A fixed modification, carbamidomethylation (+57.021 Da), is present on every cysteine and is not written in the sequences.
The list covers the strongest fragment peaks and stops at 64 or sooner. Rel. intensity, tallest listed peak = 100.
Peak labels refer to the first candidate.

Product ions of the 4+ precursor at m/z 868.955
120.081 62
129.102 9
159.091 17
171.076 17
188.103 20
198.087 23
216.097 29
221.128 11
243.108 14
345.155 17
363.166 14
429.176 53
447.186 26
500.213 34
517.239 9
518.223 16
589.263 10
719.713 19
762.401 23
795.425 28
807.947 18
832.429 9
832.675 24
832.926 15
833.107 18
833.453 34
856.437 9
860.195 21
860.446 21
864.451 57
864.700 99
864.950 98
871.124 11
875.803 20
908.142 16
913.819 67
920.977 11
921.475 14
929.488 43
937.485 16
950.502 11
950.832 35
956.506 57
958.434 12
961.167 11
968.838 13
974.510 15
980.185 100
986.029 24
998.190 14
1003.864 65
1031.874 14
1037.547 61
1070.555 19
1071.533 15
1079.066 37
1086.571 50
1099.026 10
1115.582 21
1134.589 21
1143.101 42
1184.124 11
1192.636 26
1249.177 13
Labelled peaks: y15(2+) at 807.947 | y17(2+) +NE at 929.488 | y18(2+) +I at 986.029 | y19(2+) +W at 1079.066 | y19(3+) at 719.713 | y20(2+) +Q at 1143.101 | y20(3+) at 762.401 | y21(2+) +V at 1192.636 | y21(3+) at 795.425 | y22(2+) +L at 1249.177 | y23(3+) +Q at 875.803 | y24(3+) +N at 913.819 | y25(3+) +Q at 956.506 | y26(3+) +A at 980.185 | y27(3+) +A at 1003.864 | y28(3+) +T at 1037.547 | y29(3+) +F at 1086.571 | y30(3+) +S at 1115.582 | b2 +QS at 216.097 | b3 +F at 363.166 | y1-H2O at 129.102 | y17-NH3(2+) at 920.977 | y19-NH3(2+) at 1070.555 | y20-NH3(2+) at 1134.589 | y21-NH3(2+) at 1184.124 | b2-H2O at 198.087 | b3-H2O at 345.155 | b4-NH3 at 447.186 | b5-H2O at 517.239 | b5-NH3 at 518.223 | b6-NH3 at 589.263 | b9-H2O at 958.434 | a2 at 188.103 | prec-H2O(4+) at 864.451 | prec-NH3(4+) at 864.700 | int. QN at 243.108 | Imm-F at 120.081 | Imm-W at 159.091 | prec-NH3(4+) 13C at 864.950 | y17-NH3(2+) 13C at 921.475
Leading candidate: QSFTAAQNQLVQWINEAGMAEGGRRAELLRK
Confidence: 0.99
Competing matches: -
PTMs: none
Molecular formula: C149H242N48O46S
Bond coverage: 15 of 30
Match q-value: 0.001
Precursor neutral mass: 3471.791 Da

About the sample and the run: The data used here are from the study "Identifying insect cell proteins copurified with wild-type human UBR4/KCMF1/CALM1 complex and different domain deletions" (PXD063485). Sample from Trichoplusia ni. Human UBR4/KCMF1/CALM1 E4 ubiquitin ligase complexes (wild type and deletions of the KCMF1 ZZ-DZB domain, the UBR4 BS2 domain or the UBR4 UBL domain) were purified from insect cells. LC-MS identified insect proteins that copurify with the complexes, looking for proteins lost on domain deletion. Digests with three proteases were used to map the native N-termini of the copurified proteins. Each run is a combined search result covering several complex variants. Recorded for this sample: strain: High Five cells; material: purified recombinant human UBR4/KCMF1/CALM1 complex with copurified insect proteins; extract: HisTrap affinity and size-exclusion purification. The proteins had been digested by trypsin. The peptide ions were fragmented by HCD; the mass spectrometer was Orbitrap Exploris 480.